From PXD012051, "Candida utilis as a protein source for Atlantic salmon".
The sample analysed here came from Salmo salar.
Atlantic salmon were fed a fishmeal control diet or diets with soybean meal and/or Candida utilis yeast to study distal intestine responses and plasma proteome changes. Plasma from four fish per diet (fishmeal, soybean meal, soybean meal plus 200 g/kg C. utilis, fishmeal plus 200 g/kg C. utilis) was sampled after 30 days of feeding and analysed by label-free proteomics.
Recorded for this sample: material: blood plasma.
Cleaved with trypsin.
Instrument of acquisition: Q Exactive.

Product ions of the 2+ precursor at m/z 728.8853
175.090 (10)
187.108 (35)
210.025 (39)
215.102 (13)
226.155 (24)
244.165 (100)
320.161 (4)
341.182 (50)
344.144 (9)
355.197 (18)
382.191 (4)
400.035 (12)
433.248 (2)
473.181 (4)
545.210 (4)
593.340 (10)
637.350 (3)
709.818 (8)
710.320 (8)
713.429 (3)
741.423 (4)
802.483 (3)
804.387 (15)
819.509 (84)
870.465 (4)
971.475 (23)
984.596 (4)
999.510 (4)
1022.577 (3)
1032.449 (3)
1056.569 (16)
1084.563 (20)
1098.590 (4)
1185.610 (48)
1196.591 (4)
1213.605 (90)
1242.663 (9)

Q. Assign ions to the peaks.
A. [(244.165, "y2"), (984.596, "y8"), (1242.663, "y10"), (215.102, "b2"), (344.144, "b3"), (473.181, "b4"), (971.475, "b8"), (1084.563, "b9"), (1213.605, "b10"), (226.155, "y2-H2O"), (355.197, "y3-H2O"), (1196.591, "b10-NH3"), (187.108, "a2"), (1056.569, "a9"), (1185.610, "a10")]

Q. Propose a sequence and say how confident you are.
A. {"DVEELRTQLEPK": "99%"}

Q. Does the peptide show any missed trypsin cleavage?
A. 1, on the C-terminal side of R6.

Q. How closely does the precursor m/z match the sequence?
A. With a calculated m/z of 728.8857, the error comes to -0.6 ppm.